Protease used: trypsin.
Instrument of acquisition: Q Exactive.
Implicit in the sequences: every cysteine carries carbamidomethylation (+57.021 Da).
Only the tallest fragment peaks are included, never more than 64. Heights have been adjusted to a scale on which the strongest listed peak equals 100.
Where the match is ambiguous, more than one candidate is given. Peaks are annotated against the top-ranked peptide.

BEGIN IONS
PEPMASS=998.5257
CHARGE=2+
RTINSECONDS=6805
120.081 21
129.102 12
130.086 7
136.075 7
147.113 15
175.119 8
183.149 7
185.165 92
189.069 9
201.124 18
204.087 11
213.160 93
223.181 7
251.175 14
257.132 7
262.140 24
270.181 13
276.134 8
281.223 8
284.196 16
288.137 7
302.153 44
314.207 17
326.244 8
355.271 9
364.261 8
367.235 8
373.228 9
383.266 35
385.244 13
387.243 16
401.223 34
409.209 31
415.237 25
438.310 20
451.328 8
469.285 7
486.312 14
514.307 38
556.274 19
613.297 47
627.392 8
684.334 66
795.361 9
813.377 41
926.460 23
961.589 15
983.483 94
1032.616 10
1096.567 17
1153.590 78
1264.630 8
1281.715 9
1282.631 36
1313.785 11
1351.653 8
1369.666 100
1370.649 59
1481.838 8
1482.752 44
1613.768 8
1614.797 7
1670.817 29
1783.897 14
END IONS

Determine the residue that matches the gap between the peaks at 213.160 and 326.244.
The separation is 113.084, consistent with leucine or isoleucine (L/I) at residue mass 113.084.

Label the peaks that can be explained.
147.113 -> y1 +K, 262.140 -> y2 +D, 409.209 -> y3 +F, 556.274 -> y4 +F, 613.297 -> y5 +G, 684.334 -> y6 +A, 813.377 -> y7 +E, 926.460 -> y8 +L, 983.483 -> y9 +G, 1096.567 -> y10 +L, 1153.590 -> y11 +G, 1282.631 -> y12 +E, 1369.666 -> y13 +S, 1482.752 -> y14 +L, 1670.817 -> y16 +GM, 1783.897 -> y17 +L, 213.160 -> b2 +VI, 326.244 -> b3 +L, 383.266 -> b4 +G, 514.307 -> b5 +M, 627.392 -> b6 +L, 129.102 -> y1-H2O, 130.086 -> y1-NH3, 795.361 -> y7-H2O, 1264.630 -> y12-H2O, 1351.653 -> y13-H2O, 185.165 -> a2, 355.271 -> a4, 486.312 -> a5, 189.069 -> internal-GM, 276.134 -> internal-AGF, 284.196 -> internal-ILG, 302.153 -> internal-LGM, 415.237 -> internal-ILGM, 120.081 -> imm(F)

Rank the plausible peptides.
VILGMLSEGLGLEAGFFDK
Certainty: very high, 99%
Close rivals: none in contention
Looks chimeric with: SLLALQGPLAAPVLQYLTK/2 at m/z 998.60, with 201.124 -> b2, 314.207 -> b3, 385.244 -> b4, 1032.616 -> y9, 1313.785 -> y12